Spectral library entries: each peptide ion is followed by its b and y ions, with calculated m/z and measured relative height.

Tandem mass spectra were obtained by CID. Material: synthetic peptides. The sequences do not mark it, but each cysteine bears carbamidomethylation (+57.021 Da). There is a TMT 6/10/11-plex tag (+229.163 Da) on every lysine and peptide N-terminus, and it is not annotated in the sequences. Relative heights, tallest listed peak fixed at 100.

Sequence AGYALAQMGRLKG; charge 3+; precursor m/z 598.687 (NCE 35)
273.6943 2.0 <y(3)(2+)>
301.2073 16.0 <b(1)>
351.7448 9.0 <y(4)(2+)>
358.2288 10.0 <b(2)>
380.2556 5.0 <y(5)(2+)>
433.2972 38.0 <y(2)>
445.7758 17.0 <y(6)(2+)>
509.8051 19.0 <y(7)(2+)>
521.2921 40.0 <b(3)>
545.3237 34.0 <y(8)(2+)>
546.3813 69.0 <y(3)>
592.3292 46.0 <b(4)>
601.8657 2.0 <y(9)(2+)>
624.8397 27.0 <b(10)(2+)>
637.3842 24.0 <y(10)(2+)>
681.3817 10.0 <b(11)(2+)>
702.4824 5.0 <y(4)>
705.4133 69.0 <b(5)>
718.9159 16.0 <y(11)(2+)>
747.4266 100.0 <y(12)(2+)>
759.5038 16.0 <y(5)>
776.4504 37.0 <b(6)>
890.5443 9.0 <y(6)>
904.5090 28.0 <b(7)>
1018.6029 6.0 <y(7)>
1035.5494 5.0 <b(8)>
1089.6400 7.0 <y(8)>
1092.5709 4.0 <b(9)>
1202.7241 2.0 <y(9)>
1273.7612 2.0 <y(10)>

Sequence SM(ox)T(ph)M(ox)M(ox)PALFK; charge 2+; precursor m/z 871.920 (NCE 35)
317.2022 2.0 <b(1)>
376.2757 21.0 <y(1)>
402.7627 1.0 <y(5)(2+)>
464.2376 4.0 <b(2)>
523.3442 18.0 <y(2)>
549.7981 2.0 <y(7)(2+)>
636.4282 8.0 <y(3)>
640.3051 2.0 <y(8)(2+)>
645.2516 5.0 <b(3)>
707.4653 2.0 <y(4)>
713.8228 3.0 <y(9)(2+)>
792.2870 100.0 <b(4)>
804.5181 55.0 <y(5)>
939.3224 18.0 <b(5)>
951.5535 9.0 <y(6)>
1036.3752 3.0 <b(6)>
1098.5889 27.0 <y(7)>
1107.4124 1.0 <b(7)>
1220.4963 5.0 <b(8)>
1367.5648 8.0 <b(9)>
1426.6383 1.0 <y(9)>

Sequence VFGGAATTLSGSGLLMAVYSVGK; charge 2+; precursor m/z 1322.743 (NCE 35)
376.2757 11.5 <y(1)>
433.2972 26.9 <y(2)>
532.3656 11.5 <y(3)>
533.3285 11.5 <b(3)>
590.3500 19.2 <b(4)>
619.3976 26.9 <y(4)>
661.3871 34.6 <b(5)>
683.9019 23.1 <y(11)(2+)>
732.4242 34.6 <b(6)>
755.9286 11.5 <y(13)(2+)>
782.4610 65.4 <y(5)>
799.4447 11.5 <y(14)(2+)>
833.4719 30.8 <b(7)>
855.9867 15.4 <y(15)(2+)>
881.5294 34.6 <y(6)>
906.5106 11.5 <y(16)(2+)>
934.5195 42.3 <b(8)>
952.5665 50.0 <y(7)>
992.5530 34.6 <y(18)(2+)>
1047.6036 69.2 <b(9)>
1056.5823 15.4 <y(20)(2+)>
1083.6069 53.9 <y(8)>
1085.0930 42.3 <y(21)(2+)>
1134.6356 53.9 <b(10)>
1158.6272 19.2 <y(22)(2+)>
1191.6571 46.1 <b(11)>
1196.6910 46.1 <y(9)>
1278.6891 100.0 <b(12)>
1309.7751 7.7 <y(10)>
1335.7106 19.2 <b(13)>
1366.7966 57.7 <y(11)>
1448.7947 34.6 <b(14)>
1453.8286 19.2 <y(12)>
1510.8501 61.5 <y(13)>
1561.8788 46.1 <b(15)>
1597.8821 57.7 <y(14)>
1692.9192 38.5 <b(16)>
1710.9662 30.8 <y(15)>
1763.9563 19.2 <b(17)>
1812.0138 26.9 <y(16)>
1863.0248 23.1 <b(18)>
1913.0615 11.5 <y(17)>
1984.0986 7.7 <y(18)>

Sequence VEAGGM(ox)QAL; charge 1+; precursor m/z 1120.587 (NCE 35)
329.2386 5.0 <b(1)>
458.2812 31.0 <b(2)>
529.3184 25.0 <b(3)>
586.3398 16.0 <b(4)>
643.3613 32.0 <b(5)>
663.3130 3.0 <y(7)>
790.3967 24.0 <b(6)>
792.3557 9.0 <y(8)>
918.4553 51.0 <b(7)>
989.4924 100.0 <b(8)>

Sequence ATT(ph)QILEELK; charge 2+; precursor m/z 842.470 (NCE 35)
301.2073 13.0 <b(1)>
376.2757 50.0 <y(1)>
402.2550 14.0 <b(2)>
430.7682 1.0 <y(5)(2+)>
487.3102 2.0 <y(6)(2+)>
489.3598 41.0 <y(2)>
583.2690 5.0 <b(3)>
618.4024 40.0 <y(3)>
641.8465 4.0 <y(8)(2+)>
692.3703 4.0 <y(9)(2+)>
711.3276 9.0 <b(4)>
747.4450 96.0 <y(4)>
824.4117 100.0 <b(5)>
860.5291 71.0 <y(5)>
937.4957 21.0 <b(6)>
973.6131 35.0 <y(6)>
1066.5383 26.0 <b(7)>
1101.6716 99.0 <y(7)>
1195.5809 21.0 <b(8)>
1282.6857 3.0 <y(8)>
1308.6649 22.0 <b(9)>
1383.7334 6.0 <y(9)>

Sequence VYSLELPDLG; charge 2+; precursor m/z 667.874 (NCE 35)
401.2031 48.4 <y(4)>
514.2871 9.4 <y(5)>
692.4180 3.1 <b(4)>
821.4606 14.1 <b(5)>
934.5447 100.0 <b(6)>
1146.6244 15.6 <b(8)>